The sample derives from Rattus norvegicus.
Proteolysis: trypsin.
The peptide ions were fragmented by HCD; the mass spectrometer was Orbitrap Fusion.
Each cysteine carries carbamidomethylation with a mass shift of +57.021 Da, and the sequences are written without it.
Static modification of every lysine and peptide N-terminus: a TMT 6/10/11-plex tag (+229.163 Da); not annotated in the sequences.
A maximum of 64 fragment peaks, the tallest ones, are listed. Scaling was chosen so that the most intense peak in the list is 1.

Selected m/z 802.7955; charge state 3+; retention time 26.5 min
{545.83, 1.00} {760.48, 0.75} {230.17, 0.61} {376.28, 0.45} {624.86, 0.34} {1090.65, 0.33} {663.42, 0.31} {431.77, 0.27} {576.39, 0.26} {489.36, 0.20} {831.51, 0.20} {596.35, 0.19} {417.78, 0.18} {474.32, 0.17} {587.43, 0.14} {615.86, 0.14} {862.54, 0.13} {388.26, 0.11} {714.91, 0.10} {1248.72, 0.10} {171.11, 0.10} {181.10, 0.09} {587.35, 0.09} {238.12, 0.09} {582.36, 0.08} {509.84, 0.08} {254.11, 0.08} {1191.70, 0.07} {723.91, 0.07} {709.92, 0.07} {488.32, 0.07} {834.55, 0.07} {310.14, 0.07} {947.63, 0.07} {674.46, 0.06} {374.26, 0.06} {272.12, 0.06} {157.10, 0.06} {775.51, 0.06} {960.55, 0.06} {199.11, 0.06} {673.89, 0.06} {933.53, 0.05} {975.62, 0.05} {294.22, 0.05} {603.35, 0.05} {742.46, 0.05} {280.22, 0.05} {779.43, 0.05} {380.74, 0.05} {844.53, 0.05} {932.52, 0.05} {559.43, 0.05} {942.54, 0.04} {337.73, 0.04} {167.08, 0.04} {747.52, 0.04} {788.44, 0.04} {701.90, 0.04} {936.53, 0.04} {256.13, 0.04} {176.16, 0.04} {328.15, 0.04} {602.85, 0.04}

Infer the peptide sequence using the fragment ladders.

The precursor appears at m/z 802.7955 with charge 3+; its neutral mass is 2405.365 Da.

y ladder, starting at 19.018 for water plus a proton, read from the C-terminus:
y1 376.28: +357.26 = K(+229.16)
y2 489.36: +113.08 = L/I
y3 576.39: +87.03 = S
y4 663.42: +87.03 = S
y5 760.48: +97.06 = P
y6 831.51: +71.03 = A
y7 960.55: +129.04 = E
Between the last y ion and the whole peptide (MH+): 1445.82 = an unresolved gap

For the b series, read from the N-terminus and start from a proton (1.007):
b1 587.43: +586.42 = K(+229.16) with the terminal +229.16
b2 674.46: +87.03 = S
b3 775.51: +101.05 = T
b4 862.54: +87.03 = S
b5 975.62: +113.08 = L/I
b6 1090.65: +115.03 = D
b7 1191.70: +101.05 = T
b8 1248.72: +57.02 = G

Across the two ladders, b 1248.72 to the complement of y 960.55: 198.11 = possibly P + T (order not shown)

Sequence with mass gaps: KSTSLDTG[198.11 Da]EAPSSLK. Each L may be isoleucine.

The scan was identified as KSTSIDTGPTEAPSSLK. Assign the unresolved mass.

PT accounts for the 198.11 gap (calc. 198.100).
The whole peptide comes to 2405.362 Da, against 2405.365 measured.

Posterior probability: 0.99
Peaks accounted for: 171.11: internal-PT-CO | 181.10: internal-PT-H2O | 199.11: internal-PT | 230.17: intact tag | 238.12: internal-TGP-H2O | 254.11: internal-PSS-H2O | 256.13: internal-TGP | 272.12: internal-PSS | 294.22: b1(2+) | 310.14: internal-PTE-H2O | 328.15: internal-PTE | 337.73: b2(2+) | 376.28: y1 | 380.74: y5(2+) | 388.26: b3(2+) | 431.77: b4(2+) | 488.32: b5(2+) | 489.36: y2 | 545.83: b6(2+) | 559.43: a1 | 576.39: y3 | 587.35: b7-H2O(2+) | 587.43: b1 | 596.35: b7(2+) | 615.86: b8-H2O(2+) | 624.86: b8(2+) | 663.42: y4 | 674.46: b2 | 714.91: b10-H2O(2+) | 723.91: b10(2+) | 742.46: y5-H2O | 747.52: a3 | 760.48: y5 | 775.51: b3 | 779.43: b11-H2O(2+) | 788.44: b11(2+) | 831.51: y6 | 834.55: a4 | 844.53: b4-H2O | 862.54: b4 | 942.54: y7-H2O | 947.63: a5 | 960.55: y7 | 975.62: b5 | 1090.65: b6 | 1191.70: b7 | 1248.72: b8